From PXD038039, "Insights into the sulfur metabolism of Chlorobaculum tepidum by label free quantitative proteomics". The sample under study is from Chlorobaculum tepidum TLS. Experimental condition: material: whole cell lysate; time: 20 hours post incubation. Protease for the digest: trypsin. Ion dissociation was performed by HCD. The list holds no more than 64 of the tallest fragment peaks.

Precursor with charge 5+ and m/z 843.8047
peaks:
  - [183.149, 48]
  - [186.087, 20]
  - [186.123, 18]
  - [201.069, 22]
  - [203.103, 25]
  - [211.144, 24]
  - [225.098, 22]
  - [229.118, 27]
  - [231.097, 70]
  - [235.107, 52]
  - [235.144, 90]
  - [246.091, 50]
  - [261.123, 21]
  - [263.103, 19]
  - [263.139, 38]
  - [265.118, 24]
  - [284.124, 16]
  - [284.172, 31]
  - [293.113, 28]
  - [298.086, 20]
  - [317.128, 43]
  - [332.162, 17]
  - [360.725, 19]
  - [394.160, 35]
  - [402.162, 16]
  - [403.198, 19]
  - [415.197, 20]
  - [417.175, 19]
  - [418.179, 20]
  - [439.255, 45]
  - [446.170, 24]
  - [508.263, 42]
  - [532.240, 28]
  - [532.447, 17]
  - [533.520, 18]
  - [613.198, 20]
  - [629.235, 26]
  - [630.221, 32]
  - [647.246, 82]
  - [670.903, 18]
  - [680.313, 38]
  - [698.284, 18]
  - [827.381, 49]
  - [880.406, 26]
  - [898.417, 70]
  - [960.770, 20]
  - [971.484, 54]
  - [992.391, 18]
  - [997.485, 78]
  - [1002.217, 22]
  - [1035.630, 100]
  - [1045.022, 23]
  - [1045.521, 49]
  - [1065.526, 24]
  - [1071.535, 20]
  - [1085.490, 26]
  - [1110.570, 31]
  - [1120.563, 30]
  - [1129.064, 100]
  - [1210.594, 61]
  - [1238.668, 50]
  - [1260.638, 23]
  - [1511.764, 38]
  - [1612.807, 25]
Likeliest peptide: MNAESNPILDFATEYVYPAFSELTGTDKIVAFGDHSHK
Confidence in the match: 0.99
Elemental formula: C190H280N46O61S; Monoisotopic mass: 4213.9943 Da; Error: -1.7 ppm; Measured neutral mass: 4213.987 Da
Assigned peaks:
183.149 → int PI-28
186.087 → int NA
203.103 → int TE-28
211.144 → int PI
225.098 → int HS
229.118 → int LD
231.097 → int TE
235.107 → int FS
235.144 → int YV-28
246.091 → b(2)
261.123 → int YP
263.103 → int DF
263.139 → int YV
265.118 → int EY-28
284.172 → y(2)
293.113 → int EY
317.128 → b(3)
332.162 → int YPA
394.160 → int TEY
402.162 → int NAES
403.198 → int PAFS
418.179 → a(4)
439.255 → int PILD
446.170 → b(4)
508.263 → y(4)
532.240 → int PAFSE
629.235 → b(6)-18
630.221 → b(6)-17
647.246 → b(6)
680.313 → y(6)
827.381 → y(7)
880.406 → y(8)-18
898.417 → y(8)
971.484 → y(18)^2
997.485 → y(9)
1045.022 → y(19)^2
1045.521 → y(19)^2+i
1071.535 → y(20)-18^2
1085.490 → b(10)
1110.570 → y(10)
1120.563 → y(21)-17^2
1129.064 → y(21)^2
1210.594 → y(22)^2
1238.668 → y(11)
1511.764 → y(14)
1612.807 → y(15)